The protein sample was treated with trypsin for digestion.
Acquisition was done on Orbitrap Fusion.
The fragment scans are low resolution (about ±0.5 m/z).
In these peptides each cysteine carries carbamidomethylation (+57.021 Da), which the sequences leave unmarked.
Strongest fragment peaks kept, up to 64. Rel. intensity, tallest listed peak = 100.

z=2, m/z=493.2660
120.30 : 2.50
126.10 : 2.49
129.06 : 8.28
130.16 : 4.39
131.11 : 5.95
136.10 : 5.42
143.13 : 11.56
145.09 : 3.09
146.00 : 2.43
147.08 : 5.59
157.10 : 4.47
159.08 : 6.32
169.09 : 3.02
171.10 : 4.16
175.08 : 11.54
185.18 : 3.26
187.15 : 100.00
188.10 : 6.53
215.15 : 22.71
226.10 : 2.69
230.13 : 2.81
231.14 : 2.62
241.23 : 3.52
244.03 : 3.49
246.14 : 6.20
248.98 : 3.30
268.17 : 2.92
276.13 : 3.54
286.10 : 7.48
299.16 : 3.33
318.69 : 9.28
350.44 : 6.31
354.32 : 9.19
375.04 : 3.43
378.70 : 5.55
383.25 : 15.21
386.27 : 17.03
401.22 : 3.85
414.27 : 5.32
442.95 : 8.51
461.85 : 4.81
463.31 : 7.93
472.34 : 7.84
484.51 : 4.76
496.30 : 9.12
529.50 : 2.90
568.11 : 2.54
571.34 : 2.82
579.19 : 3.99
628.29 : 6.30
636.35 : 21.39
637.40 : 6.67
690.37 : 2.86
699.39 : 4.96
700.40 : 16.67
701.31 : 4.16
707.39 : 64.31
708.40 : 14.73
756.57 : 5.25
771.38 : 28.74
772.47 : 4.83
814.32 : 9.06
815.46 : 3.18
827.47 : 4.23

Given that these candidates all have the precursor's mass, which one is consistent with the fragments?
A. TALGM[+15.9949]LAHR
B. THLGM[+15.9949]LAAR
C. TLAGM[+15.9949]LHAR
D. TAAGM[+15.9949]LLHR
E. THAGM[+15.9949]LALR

C, namely TLAGM[+15.9949]LHAR.

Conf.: near certain, 99%
Annotated peaks: 175.08: y1; 246.14: y2; 383.25: y3; 496.30: y4; 700.40: y6; 771.38: y7; 386.27: y7^2+; 442.95: y8^2+; 215.15: b2; 286.10: b3; 157.10: y1-H2O; 268.17: b3-H2O; 187.15: a2; 701.31: y6 iso1; 772.47: y7 iso1